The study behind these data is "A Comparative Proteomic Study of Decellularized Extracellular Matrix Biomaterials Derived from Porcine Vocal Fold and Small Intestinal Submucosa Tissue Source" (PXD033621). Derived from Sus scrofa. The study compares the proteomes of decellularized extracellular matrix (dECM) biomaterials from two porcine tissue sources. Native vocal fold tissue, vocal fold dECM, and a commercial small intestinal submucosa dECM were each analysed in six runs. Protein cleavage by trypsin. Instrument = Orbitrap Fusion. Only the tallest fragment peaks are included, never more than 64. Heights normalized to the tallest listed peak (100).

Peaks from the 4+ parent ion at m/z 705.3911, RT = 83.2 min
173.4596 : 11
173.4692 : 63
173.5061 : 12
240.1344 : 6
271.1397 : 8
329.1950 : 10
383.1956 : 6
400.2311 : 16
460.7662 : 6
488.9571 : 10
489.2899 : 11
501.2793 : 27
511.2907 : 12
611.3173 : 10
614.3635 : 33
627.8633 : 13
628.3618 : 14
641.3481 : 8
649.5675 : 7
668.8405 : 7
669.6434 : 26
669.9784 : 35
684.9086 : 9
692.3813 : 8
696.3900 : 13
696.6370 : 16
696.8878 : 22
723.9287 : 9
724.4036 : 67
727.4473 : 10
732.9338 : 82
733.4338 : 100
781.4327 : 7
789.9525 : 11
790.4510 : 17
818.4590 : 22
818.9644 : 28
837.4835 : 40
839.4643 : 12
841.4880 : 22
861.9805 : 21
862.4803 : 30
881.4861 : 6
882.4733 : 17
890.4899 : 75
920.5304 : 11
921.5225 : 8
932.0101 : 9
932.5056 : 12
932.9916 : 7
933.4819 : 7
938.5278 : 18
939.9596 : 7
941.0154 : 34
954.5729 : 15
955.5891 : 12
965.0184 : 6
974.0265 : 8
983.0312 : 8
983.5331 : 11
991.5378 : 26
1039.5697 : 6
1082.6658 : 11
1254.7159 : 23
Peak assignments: y3 at 329.20; y4 at 400.23; y5 at 501.28; y6 at 614.36; y7 at 727.45; y8 at 841.49; y9 at 954.57; y10 at 1082.67; y12 at 1254.72; y12(2+) at 627.86; y14(2+) at 732.93; y14(3+) at 488.96; y15(2+) at 789.95; y16(2+) at 818.46; y17(2+) at 861.98; y18(2+) at 890.49; y19(2+) at 941.02; y20(2+) at 991.54; b3 at 271.14; b6 at 611.32; b7 at 724.40; b8 at 837.48; b9 at 938.53; b10 at 1039.57; b19(2+) at 932.99; y14-H2O(2+) at 723.93; y15-NH3(2+) at 781.43; y18-H2O(2+) at 881.49; y19-H2O(2+) at 932.01; y19-NH3(2+) at 932.51; y20-NH3(2+) at 983.03; b5-NH3(2+) at 240.13; b9-H2O(2+) at 460.77; b10-H2O(2+) at 511.29; b14-H2O(2+) at 668.84; internal PIGD at 383.20; internal PDILTT at 641.35; y14(3+) M+1 at 489.29; y12(2+) M+1 at 628.36; y14(2+) M+1 at 733.43; y15(2+) M+1 at 790.45; y16(2+) M+1 at 818.96; y17(2+) M+1 at 862.48; y20-NH3(2+) M+1 at 983.53
Peptide: AAQKPDILTTGSGNPIGDKLNILTAGPR
Certainty: almost certain, 99%
Elemental formula: C122H208N36O40 | Backbone bonds with an ion: 19 of 27 | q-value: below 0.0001 | Precursor neutral mass: 2817.535 Da | Order not fixed by the main ion series: A1-Q3, K4-D6, P15-I16, G17-D18, G26-R28